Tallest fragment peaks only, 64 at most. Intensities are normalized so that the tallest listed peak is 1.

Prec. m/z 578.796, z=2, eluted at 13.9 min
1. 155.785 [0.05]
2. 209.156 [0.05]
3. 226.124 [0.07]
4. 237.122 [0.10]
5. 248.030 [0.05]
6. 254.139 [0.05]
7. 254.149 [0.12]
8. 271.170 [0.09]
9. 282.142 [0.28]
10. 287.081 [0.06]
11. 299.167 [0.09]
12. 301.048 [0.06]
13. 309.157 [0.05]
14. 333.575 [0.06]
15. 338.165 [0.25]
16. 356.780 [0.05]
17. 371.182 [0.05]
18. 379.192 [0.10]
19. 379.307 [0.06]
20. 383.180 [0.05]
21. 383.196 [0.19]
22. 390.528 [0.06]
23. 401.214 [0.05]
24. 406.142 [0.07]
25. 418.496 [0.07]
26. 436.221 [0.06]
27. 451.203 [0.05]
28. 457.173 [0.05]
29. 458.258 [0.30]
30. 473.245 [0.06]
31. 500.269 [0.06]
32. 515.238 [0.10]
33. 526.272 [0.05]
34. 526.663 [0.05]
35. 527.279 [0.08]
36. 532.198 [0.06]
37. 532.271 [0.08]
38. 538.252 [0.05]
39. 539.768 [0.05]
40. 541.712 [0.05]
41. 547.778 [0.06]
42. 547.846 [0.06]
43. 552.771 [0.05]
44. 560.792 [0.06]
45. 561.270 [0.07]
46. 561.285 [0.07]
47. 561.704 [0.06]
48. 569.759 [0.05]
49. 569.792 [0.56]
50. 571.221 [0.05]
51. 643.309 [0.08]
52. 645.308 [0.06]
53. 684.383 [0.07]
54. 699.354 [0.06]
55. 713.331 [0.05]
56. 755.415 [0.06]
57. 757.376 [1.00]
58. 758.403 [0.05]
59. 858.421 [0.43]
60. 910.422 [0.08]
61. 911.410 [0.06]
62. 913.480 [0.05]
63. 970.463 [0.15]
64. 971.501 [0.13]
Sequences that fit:
1. (+57.02)-QITPQQQEK	85%
2. another sequence or form	15%
PTMs: carbamidomethylation on the N-terminus; Matched intensity: 44%; Bond coverage: 4 of 8; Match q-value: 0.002; Source protein: DNA-dependent protein kinase catalytic subunit (PRKDC, P78527); Protein positions: 1043-1051; Organism: Homo sapiens
Explained peaks: {"a2": 271.170, "b2-17": 282.142, "b2": 299.167, "y6^2+": 379.192, "y4-17": 515.238, "y4": 532.271, "precursor-18^2+": 569.792, "y5-17": 643.309, "y6": 757.376, "y7": 858.421, "y8": 971.501}

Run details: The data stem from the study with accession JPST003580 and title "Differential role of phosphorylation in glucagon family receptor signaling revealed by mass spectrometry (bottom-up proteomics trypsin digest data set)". The biological material was derived from Homo sapiens. Conditions of this sample: strain: FreeStyle 293-F; material: cells; treatment: GIP (1-42); dose: 1 µM; time: 10 min. Digestion enzyme: trypsin.